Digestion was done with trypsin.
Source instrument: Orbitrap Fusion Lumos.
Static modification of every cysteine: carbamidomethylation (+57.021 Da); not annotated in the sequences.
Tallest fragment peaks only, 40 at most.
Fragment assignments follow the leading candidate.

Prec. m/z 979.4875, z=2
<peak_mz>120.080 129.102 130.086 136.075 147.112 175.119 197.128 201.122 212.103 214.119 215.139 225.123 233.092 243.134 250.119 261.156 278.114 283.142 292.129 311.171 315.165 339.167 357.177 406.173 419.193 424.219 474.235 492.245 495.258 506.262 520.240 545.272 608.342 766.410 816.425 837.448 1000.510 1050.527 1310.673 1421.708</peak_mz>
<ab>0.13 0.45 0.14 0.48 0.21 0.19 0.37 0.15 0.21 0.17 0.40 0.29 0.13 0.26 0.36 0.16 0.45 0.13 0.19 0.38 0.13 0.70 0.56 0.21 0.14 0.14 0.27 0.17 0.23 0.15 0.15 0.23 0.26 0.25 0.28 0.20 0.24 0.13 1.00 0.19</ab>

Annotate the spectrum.
147.112 y1 +K, 261.156 y2 +N, 424.219 y3 +Y, 495.258 y4 +A, 608.342 y5 +L, 766.410 y7 +SA, 837.448 y8 +A, 1000.510 y9 +Y, 1310.673 y12 +PNV, 243.134 b2 +EI, 357.177 b3 +N, 520.240 b4 +Y, 129.102 y1-18, 130.086 y1-17, 492.245 y9-17(2+), 1421.708 y13-17, 225.123 b2-18, 339.167 b3-18, 215.139 a2, 212.103 PN internal, 214.119 NV internal, 250.119 NY-28 internal, 278.114 NY internal, 292.129 YQ internal, 311.171 PNV internal, 406.173 NYQ internal, 474.235 PNVY internal, 545.272 PNVYA internal, 136.075 Imm-Y

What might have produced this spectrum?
{"EINYQPNVYASALAYNK": "near certain"}

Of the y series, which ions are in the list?
y1, y2, y3, y4, y5, y7, y8, y9 and y12.

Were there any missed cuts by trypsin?
No missed cleavages.

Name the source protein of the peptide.
Transcriptional regulator (CTM50_01235, A0A2D3N8T5), residues 45 to 61 (shared; other genes: 12).

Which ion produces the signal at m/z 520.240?
The peak at m/z 520.240 is assigned to b4, which represents the first 4 residues (EINY), charge 1+.